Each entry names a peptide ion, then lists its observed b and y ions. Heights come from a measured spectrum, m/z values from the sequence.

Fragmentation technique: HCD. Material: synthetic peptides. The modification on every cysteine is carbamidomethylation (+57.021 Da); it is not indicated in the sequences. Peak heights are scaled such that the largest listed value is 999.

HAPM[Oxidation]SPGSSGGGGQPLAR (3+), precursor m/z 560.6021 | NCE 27
175.119, int 82 y(1)
227.099, int 76 b(4) 2+
228.650, int 156 y(4) 2+
246.156, int 59 y(2)
270.615, int 58 b(5) 2+
347.652, int 227 b(7) 2+
391.169, int 171 b(8) 2+
406.722, int 97 y(9) 2+
434.685, int 62 b(9) 2+
450.238, int 53 y(10) 2+
456.293, int 999 y(4)
491.706, int 71 b(11) 2+
520.217, int 70 b(12) 2+
540.224, int 565 b(5)
548.727, int 54 b(13) 2+
570.791, int 364 y(13) 2+
584.352, int 59 y(5)
641.373, int 158 y(6)
698.394, int 171 y(7)
755.416, int 365 y(8)
781.330, int 111 b(8)
812.437, int 374 y(9)
868.362, int 71 b(9)
899.469, int 201 y(10)
986.501, int 62 y(11)

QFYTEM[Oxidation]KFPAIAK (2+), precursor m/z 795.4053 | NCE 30
147.113, int 584 y(1)
218.150, int 999 y(2)
276.134, int 479 b(2)
331.234, int 235 y(3)
439.198, int 159 b(3)
499.324, int 757 y(5)
576.310, int 154 y(10) 2+
646.392, int 376 y(6)
657.842, int 279 y(11) 2+
921.523, int 216 y(8)
1050.565, int 200 y(9)
1091.487, int 156 b(8)
1151.613, int 334 y(10)
1314.676, int 292 y(11)

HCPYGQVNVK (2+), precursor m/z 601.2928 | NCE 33
147.113, int 101 y(1)
246.181, int 64 y(2)
298.097, int 999 b(2)
308.121, int 10 b(5) 2+
360.224, int 110 y(3)
372.150, int 23 b(6) 2+
404.222, int 7 y(7) 2+
421.684, int 17 b(7) 2+
452.748, int 41 y(8) 2+
459.293, int 71 y(4)
478.706, int 10 b(8) 2+
528.240, int 27 b(9) 2+
532.763, int 109 y(9) 2+
558.213, int 36 b(4)
587.351, int 17 y(5)
615.234, int 18 b(5)
644.373, int 117 y(6)
743.293, int 107 b(6)
807.436, int 58 y(7)
842.361, int 57 b(7)
904.489, int 727 y(8)
956.404, int 78 b(8)
1055.473, int 18 b(9)
1064.519, int 112 y(9)

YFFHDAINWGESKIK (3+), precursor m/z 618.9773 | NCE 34
147.113, int 287 y(1)
260.197, int 180 y(2)
311.139, int 187 b(2)
331.198, int 40 y(6) 2+
355.650, int 56 b(5) 2+
388.292, int 52 y(3)
391.169, int 27 b(6) 2+
424.237, int 58 y(7) 2+
475.324, int 320 y(4)
481.259, int 51 y(8) 2+
504.732, int 19 b(8) 2+
595.266, int 102 b(4)
604.366, int 205 y(5)
630.833, int 22 y(11) 2+
661.388, int 999 y(6)
699.362, int 169 y(12) 2+
710.293, int 260 b(5)
772.896, int 102 y(13) 2+
781.330, int 732 b(6)
846.431, int 102 y(14) 2+
847.467, int 434 y(7)
894.414, int 327 b(7)
961.510, int 245 y(8)
1008.457, int 364 b(8)
1145.631, int 64 y(10)
1260.658, int 71 y(11)

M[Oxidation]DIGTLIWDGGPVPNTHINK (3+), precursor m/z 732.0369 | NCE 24
147.113, int 46 y(1)
261.156, int 103 y(2)
263.070, int 367 b(2)
374.240, int 34 y(3)
376.154, int 589 b(3)
412.225, int 270 y(7) 2+
510.285, int 102 y(9) 2+
511.299, int 41 y(4)
534.223, int 32 b(5)
538.796, int 96 y(10) 2+
567.307, int 144 y(11) 2+
624.820, int 105 y(12) 2+
647.307, int 176 b(6)
717.860, int 326 y(13) 2+
760.391, int 210 b(7)
774.402, int 237 y(14) 2+
823.442, int 812 y(7)
830.944, int 190 y(15) 2+
881.468, int 79 y(16) 2+
909.979, int 999 y(17) 2+
946.470, int 43 b(8)
966.521, int 310 y(18) 2+
1019.563, int 209 y(9)
1024.034, int 100 y(19) 2+
1076.585, int 60 y(10)
1133.606, int 143 y(11)
1175.540, int 71 b(11)
1248.633, int 97 y(12)
1371.661, int 70 b(13)
1434.712, int 75 y(13)

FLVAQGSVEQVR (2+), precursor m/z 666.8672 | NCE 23
175.119, int 313 y(1)
261.160, int 999 b(2)
360.228, int 455 b(3)
402.246, int 93 y(3)
431.265, int 177 b(4)
451.738, int 124 y(8) 2+
487.257, int 69 y(9) 2+
531.289, int 189 y(4)
536.791, int 426 y(10) 2+
559.324, int 130 b(5)
717.389, int 140 y(6)
774.410, int 952 y(7)
902.469, int 576 y(8)
973.506, int 699 y(9)
1072.575, int 352 y(10)

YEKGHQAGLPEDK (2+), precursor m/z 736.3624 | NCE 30
147.113, int 217 y(1)
262.140, int 403 y(2)
488.235, int 999 y(4)
590.309, int 492 y(11) 2+
658.341, int 172 y(6)
663.310, int 134 b(12) 2+
729.378, int 140 y(7)
857.436, int 144 y(8)
984.490, int 623 b(9)
994.495, int 128 y(9)
1051.517, int 224 y(10)
1210.585, int 136 b(11)

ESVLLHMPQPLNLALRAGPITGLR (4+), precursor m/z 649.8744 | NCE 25
175.119, int 11 y(1)
217.082, int 47 b(2)
316.150, int 24 b(3)
429.234, int 10 b(4)
446.272, int 11 y(4)
454.239, int 45 b(8) 2+
518.268, int 61 b(9) 2+
521.323, int 449 y(15) 3+
527.330, int 63 y(10) 2+
562.849, int 225 y(11) 2+
566.795, int 36 b(10) 2+
596.360, int 67 y(17) 3+
619.391, int 163 y(12) 2+
623.337, int 26 b(11) 2+
640.040, int 23 y(18) 3+
676.412, int 816 y(13) 2+
680.047, int 17 b(19) 3+
680.358, int 37 b(12) 2+
685.726, int 58 y(19) 3+
717.742, int 20 b(20) 3+
723.421, int 102 y(20) 3+
732.954, int 80 y(14) 2+
736.900, int 27 b(13) 2+
761.116, int 95 y(21) 3+
781.480, int 999 y(15) 2+
794.138, int 120 y(22) 3+
810.418, int 25 b(7)
823.149, int 38 y(23) 3+
845.510, int 16 y(16) 2+
894.036, int 104 y(17) 2+
907.471, int 19 b(8)
959.556, int 20 y(18) 2+
1035.529, int 74 b(9)

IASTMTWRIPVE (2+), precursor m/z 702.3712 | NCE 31
148.060, int 189 y(1)
185.128, int 574 b(2)
247.129, int 66 y(2)
272.160, int 130 b(3)
344.182, int 736 y(3)
373.208, int 49 b(4)
457.266, int 156 y(4)
474.242, int 74 b(8) 2+
613.367, int 277 y(5)
799.446, int 447 y(6)
900.494, int 999 y(7)
947.477, int 332 b(8)
1031.534, int 521 y(8)
1060.561, int 528 b(9)
1132.582, int 277 y(9)
1219.614, int 623 y(10)
1290.651, int 242 y(11)

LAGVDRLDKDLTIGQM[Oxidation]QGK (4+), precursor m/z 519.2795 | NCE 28
147.113, int 55 y(1)
185.128, int 234 b(2)
204.134, int 24 y(2)
242.150, int 43 b(3)
304.147, int 28 y(5) 2+
332.193, int 24 y(3)
332.658, int 32 y(6) 2+
389.200, int 32 y(7) 2+
433.242, int 19 b(12) 3+
479.228, int 55 y(4)
542.293, int 39 b(10) 2+
578.633, int 25 y(15) 3+
607.287, int 50 y(5)
611.656, int 28 y(16) 3+
630.663, int 999 y(17) 3+
643.335, int 20 b(18) 3+
649.359, int 158 b(12) 2+
654.342, int 982 y(18) 3+
664.308, int 323 y(6)
777.392, int 108 y(7)
878.440, int 63 y(8)

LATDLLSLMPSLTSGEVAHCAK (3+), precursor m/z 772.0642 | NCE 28
147.113, int 61 y(1)
185.128, int 205 b(2)
218.150, int 55 y(2)
286.176, int 59 b(3)
401.203, int 215 b(4)
514.287, int 239 b(5)
530.248, int 58 y(10) 2+
586.277, int 67 y(5)
627.371, int 62 b(6)
678.832, int 999 y(13) 2+
685.345, int 68 y(6)
744.353, int 531 y(14) 2+
800.895, int 259 y(15) 2+
844.411, int 750 y(16) 2+
871.409, int 66 y(8)
900.953, int 515 y(17) 2+
1015.008, int 76 y(19) 2+
1059.489, int 95 y(10)
1065.532, int 120 y(20) 2+
1356.658, int 323 y(13)

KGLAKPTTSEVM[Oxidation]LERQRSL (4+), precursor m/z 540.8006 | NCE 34
132.102, int 87 y(1)
186.124, int 77 b(2)
219.134, int 49 y(2)
249.674, int 15 b(5) 2+
298.200, int 95 b(6) 2+
299.208, int 118 b(3)
330.201, int 169 y(5) 2+
348.724, int 51 b(7) 2+
370.245, int 419 b(4)
375.235, int 27 y(3)
383.213, int 9 y(9) 3+
394.722, int 28 y(6) 2+
399.248, int 31 b(8) 2+
426.227, int 11 y(10) 3+
442.764, int 26 b(9) 2+
451.264, int 41 y(7) 2+
455.238, int 9 y(11) 3+
458.255, int 14 b(13) 3+
488.921, int 8 y(12) 3+
498.340, int 321 b(5)
503.294, int 85 y(4)
507.285, int 111 b(10) 2+
553.303, int 16 b(15) 3+
554.954, int 353 y(14) 3+
556.819, int 32 b(11) 2+
574.316, int 221 y(9) 2+
597.652, int 122 y(15) 3+
621.332, int 50 y(16) 3+
630.337, int 31 b(12) 2+
638.838, int 166 y(10) 2+
659.026, int 64 y(17) 3+
678.033, int 694 y(18) 3+
682.354, int 499 y(11) 2+
732.877, int 510 y(12) 2+
751.400, int 374 b(14) 2+
783.401, int 355 y(13) 2+
831.928, int 999 y(14) 2+
895.975, int 46 y(15) 2+
931.494, int 45 y(16) 2+